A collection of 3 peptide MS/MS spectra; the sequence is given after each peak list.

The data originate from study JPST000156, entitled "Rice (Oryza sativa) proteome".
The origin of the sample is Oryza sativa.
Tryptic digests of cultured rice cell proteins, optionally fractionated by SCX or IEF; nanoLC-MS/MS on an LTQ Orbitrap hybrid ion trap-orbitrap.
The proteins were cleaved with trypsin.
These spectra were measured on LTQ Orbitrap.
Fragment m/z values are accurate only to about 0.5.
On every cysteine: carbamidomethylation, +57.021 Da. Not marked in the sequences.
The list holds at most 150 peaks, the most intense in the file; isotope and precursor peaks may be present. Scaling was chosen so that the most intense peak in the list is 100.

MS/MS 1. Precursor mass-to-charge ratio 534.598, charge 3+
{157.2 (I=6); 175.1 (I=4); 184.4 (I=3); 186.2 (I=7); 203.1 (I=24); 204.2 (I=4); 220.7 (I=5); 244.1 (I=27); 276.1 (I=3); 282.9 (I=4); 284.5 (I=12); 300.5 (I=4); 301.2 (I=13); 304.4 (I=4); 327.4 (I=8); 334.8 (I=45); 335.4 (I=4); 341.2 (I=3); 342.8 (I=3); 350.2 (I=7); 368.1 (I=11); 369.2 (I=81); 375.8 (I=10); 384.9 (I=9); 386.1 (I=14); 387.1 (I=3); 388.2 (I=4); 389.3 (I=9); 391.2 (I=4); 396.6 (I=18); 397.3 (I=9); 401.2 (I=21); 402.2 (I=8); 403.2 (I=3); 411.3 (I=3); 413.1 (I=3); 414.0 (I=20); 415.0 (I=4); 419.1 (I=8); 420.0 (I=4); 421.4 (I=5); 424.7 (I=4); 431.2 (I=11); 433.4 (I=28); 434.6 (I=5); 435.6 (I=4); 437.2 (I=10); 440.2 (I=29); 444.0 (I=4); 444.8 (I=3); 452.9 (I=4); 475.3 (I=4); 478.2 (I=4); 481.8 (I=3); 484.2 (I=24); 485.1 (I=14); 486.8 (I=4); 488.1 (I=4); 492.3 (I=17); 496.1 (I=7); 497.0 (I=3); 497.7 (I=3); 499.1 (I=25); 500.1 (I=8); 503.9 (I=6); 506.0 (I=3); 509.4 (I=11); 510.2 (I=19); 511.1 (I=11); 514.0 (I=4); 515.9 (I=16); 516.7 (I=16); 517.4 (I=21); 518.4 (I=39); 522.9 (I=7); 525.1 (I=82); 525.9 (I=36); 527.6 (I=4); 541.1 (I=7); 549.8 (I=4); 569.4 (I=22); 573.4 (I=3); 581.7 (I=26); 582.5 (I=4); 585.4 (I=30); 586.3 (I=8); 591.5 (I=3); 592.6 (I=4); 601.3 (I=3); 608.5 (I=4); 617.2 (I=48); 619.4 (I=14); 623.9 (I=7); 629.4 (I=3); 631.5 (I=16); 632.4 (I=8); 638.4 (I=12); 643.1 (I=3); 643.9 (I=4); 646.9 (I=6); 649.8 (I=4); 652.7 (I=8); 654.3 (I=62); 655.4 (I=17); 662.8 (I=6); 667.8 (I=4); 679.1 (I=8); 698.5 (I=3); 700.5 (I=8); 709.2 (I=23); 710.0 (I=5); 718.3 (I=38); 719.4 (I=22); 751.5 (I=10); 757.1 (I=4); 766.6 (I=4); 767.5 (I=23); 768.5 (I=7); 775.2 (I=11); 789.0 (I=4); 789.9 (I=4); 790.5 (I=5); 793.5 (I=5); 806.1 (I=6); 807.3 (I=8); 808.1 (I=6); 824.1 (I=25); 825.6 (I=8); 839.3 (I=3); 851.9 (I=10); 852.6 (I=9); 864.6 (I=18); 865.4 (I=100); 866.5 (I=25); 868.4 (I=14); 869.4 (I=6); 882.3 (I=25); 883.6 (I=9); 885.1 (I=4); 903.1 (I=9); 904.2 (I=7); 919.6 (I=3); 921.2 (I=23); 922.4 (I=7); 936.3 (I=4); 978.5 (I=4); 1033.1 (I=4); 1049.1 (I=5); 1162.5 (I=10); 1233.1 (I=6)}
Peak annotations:
175.1 y1
369.2 y3
440.2 y4
569.4 y5
652.7 y11 2+
709.2 y12 2+
775.2 b7
517.4 b9 2+
1162.5 b10
581.7 b10 2+
617.2 b11 2+
Top hit: AIISDFQEEEAPPR
Match confidence: fairly high, 90%
Other contenders: n/a
Share of listed intensity explained: 16% | Taxon: Oryza sativa | Measured neutral mass: 1600.772 Da

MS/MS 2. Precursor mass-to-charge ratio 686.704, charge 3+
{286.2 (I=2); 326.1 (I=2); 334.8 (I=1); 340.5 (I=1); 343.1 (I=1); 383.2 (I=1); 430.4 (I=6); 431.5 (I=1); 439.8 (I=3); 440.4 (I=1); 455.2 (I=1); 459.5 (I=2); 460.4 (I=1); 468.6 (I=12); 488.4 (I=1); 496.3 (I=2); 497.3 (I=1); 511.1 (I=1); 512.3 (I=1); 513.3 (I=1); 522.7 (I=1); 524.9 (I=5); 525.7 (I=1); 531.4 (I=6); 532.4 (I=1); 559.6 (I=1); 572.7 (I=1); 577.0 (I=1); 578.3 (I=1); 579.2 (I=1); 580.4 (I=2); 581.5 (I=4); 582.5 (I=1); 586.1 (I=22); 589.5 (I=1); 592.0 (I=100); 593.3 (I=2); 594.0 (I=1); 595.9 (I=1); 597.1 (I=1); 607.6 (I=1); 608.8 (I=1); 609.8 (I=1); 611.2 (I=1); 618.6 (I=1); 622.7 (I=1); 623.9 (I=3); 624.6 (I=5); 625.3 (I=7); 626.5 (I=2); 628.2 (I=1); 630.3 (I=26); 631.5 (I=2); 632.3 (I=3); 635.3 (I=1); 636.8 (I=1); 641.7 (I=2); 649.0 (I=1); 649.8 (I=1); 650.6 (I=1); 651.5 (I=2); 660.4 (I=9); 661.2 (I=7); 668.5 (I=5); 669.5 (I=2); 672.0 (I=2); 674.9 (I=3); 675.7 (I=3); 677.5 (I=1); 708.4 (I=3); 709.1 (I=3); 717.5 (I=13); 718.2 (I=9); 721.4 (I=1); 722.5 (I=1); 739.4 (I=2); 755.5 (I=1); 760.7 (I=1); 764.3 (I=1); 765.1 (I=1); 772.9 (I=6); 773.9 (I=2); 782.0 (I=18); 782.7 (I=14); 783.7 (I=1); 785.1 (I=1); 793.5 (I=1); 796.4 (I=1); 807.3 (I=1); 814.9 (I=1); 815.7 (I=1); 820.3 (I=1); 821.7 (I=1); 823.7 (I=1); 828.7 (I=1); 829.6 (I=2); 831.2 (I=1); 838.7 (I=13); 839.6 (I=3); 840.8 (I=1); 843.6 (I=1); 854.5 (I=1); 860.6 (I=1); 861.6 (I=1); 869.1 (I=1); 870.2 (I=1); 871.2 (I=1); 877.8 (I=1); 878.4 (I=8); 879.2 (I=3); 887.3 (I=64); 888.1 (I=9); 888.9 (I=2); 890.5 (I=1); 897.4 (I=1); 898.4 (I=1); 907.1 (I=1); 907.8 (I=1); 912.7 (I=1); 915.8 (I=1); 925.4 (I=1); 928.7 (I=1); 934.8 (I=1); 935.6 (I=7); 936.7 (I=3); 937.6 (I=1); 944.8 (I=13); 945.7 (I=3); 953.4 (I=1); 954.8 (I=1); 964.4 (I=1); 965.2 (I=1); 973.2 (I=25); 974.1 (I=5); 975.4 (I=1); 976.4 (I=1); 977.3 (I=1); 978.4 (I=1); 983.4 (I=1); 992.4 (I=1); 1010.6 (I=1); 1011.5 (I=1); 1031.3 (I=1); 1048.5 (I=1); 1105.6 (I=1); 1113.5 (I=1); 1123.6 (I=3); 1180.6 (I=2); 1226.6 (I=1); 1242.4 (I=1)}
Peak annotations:
430.4 y4
531.4 y5
668.5 y6
878.4 y8
439.8 y8 2+
935.6 y9
468.6 y9 2+
524.9 y10 2+
581.5 y11 2+
660.4 y13 2+
717.5 y14 2+
782.0 y15 2+
838.7 y16 2+
887.3 y17 2+
592.0 y17 3+
944.8 y18 2+
973.2 y19 2+
286.2 b3
496.3 b5
625.3 b6
739.4 b7
1123.6 b11
829.6 y16-H2O 2+
586.1 y17-H2O 3+ or y17-NH3 3+
630.3 y18 3+ or b13-H2O 2+
431.5 y4 isotope
532.4 y5 isotope
626.5 b6 isotope
669.5 y6 isotope
936.7 y9 isotope
Top hit: IGDPLENGTLLGPLHTPASR
Match confidence: high, 99%
Other contenders: n/a
Share of listed intensity explained: 69% | Measured neutral mass: 2057.090 Da

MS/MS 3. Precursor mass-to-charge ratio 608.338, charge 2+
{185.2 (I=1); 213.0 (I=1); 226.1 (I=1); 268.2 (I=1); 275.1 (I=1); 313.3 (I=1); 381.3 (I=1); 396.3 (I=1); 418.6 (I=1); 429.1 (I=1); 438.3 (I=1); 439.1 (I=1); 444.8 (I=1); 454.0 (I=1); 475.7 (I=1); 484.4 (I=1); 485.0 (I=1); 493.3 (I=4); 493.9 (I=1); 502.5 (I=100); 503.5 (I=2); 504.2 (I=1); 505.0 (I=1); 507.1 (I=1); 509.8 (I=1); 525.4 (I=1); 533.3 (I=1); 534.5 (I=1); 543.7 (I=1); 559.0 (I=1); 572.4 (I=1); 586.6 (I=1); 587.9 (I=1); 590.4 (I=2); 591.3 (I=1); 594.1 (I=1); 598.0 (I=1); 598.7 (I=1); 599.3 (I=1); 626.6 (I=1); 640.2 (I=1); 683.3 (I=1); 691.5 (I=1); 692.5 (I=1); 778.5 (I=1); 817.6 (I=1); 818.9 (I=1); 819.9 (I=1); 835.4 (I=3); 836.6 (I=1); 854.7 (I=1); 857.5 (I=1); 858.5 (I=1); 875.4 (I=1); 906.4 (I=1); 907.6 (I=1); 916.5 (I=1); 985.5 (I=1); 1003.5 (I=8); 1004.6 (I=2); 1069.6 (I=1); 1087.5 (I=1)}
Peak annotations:
835.4 y10
1003.5 y12
502.5 y12 2+
493.3 y12-H2O 2+
836.6 y10 isotope
1004.6 y12 isotope
Top hit: VIPAGSTGGSGGKK
Match confidence: fairly high, 90%
Other contenders: n/a
Share of listed intensity explained: 84% | Measured neutral mass: 1214.661 Da